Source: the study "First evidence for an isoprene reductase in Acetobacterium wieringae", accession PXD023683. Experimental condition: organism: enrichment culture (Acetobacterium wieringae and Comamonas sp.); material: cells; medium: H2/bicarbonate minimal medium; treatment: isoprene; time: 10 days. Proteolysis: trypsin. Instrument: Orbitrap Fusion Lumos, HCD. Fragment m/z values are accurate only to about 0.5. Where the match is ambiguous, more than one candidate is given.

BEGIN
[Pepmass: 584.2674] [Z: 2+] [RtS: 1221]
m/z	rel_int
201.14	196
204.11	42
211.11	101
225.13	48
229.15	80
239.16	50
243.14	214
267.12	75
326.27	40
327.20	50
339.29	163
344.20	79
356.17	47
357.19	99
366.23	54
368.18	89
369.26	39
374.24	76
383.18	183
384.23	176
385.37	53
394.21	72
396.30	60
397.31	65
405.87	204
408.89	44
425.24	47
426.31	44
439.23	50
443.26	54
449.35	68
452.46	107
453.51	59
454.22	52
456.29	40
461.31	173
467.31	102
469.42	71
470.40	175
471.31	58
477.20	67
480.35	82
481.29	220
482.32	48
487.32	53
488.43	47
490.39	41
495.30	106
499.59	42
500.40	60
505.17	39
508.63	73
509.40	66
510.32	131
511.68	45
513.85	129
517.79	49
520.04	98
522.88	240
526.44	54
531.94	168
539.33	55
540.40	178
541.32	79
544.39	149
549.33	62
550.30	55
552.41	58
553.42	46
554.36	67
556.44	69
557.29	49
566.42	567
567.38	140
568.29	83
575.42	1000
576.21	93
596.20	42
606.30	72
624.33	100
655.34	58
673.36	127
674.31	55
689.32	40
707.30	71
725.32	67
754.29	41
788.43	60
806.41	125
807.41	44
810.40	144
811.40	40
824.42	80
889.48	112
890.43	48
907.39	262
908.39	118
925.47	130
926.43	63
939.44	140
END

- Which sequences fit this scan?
  EVEHETVTHS (99%)

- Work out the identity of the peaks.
  243.14 = y2, 344.20 = y3, 443.26 = y4, 544.39 = y5, 673.36 = y6, 810.40 = y7, 405.87 = y7 2+, 939.44 = y8, 470.40 = y8 2+, 520.04 = y9 2+, 229.15 = b2, 495.30 = b4, 624.33 = b5, 725.32 = b6, 824.42 = b7, 925.47 = b8, 531.94 = b9 2+, 225.13 = y2-H2O, 425.24 = y4-H2O, 655.34 = y6-H2O, 211.11 = b2-H2O, 477.20 = b4-H2O, 606.30 = b5-H2O, 707.30 = b6-H2O, 806.41 = b7-H2O, 907.39 = b8-H2O, 201.14 = a2, 467.31 = a4, 575.42 = precursor-H2O 2+, 674.31 = y6 13C, 807.41 = b7-H2O 13C, 811.40 = y7 13C, 908.39 = b8-H2O 13C, 926.43 = b8 13C